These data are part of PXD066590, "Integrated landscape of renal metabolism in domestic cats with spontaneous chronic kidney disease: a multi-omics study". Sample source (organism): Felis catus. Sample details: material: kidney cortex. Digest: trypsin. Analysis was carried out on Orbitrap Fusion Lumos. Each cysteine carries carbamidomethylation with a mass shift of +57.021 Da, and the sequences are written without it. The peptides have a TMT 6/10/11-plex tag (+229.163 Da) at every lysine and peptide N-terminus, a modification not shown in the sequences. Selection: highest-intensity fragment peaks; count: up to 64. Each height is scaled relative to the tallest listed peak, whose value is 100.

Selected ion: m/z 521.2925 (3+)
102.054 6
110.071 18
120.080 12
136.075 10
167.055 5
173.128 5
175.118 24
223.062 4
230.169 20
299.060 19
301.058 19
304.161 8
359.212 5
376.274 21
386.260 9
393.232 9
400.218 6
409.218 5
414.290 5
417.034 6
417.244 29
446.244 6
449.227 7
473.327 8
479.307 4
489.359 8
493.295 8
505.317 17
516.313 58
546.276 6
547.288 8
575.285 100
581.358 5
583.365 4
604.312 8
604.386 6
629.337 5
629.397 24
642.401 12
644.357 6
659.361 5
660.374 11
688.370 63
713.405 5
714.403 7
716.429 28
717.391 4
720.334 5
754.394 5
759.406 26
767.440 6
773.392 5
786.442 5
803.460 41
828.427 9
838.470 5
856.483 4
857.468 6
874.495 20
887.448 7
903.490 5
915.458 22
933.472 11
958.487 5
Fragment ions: 175.118 -> y1 +R | 304.161 -> y2 +E | 417.244 -> y3 +L | 516.313 -> y4 +V | 629.397 -> y5 +L | 716.429 -> y6 +S | 803.460 -> y7 +S | 874.495 -> y8 +A | 359.212 -> b1 +E | 446.244 -> b2 +S | 575.285 -> b3 +E | 688.370 -> b4 +I | 759.406 -> b5 +A | 933.472 -> b7 +SS | 400.218 -> y3-NH3 | 393.232 -> y7-H2O²⁺ | 856.483 -> y8-H2O | 857.468 -> y8-NH3 | 828.427 -> b6-H2O | 915.458 -> b7-H2O | 547.288 -> a3 | 660.374 -> a4 | 102.054 -> imm E | 230.169 -> intact tag
Putative peptide: ESEIASSLVLER (confidence 0.99)
Chemical formula: C64[13C]4H117N16[15N]O24 | Calculated mass: 1560.8562 Da | Explained intensity: 64% | Bond coverage: 11 of 11 | From protein: Single-stranded DNA-binding protein, mitochondrial (SSBP1, A0ABI7YWW2) | Residues: 17-28 | Neutral mass: 1560.856 Da | Stretches of unproven order: none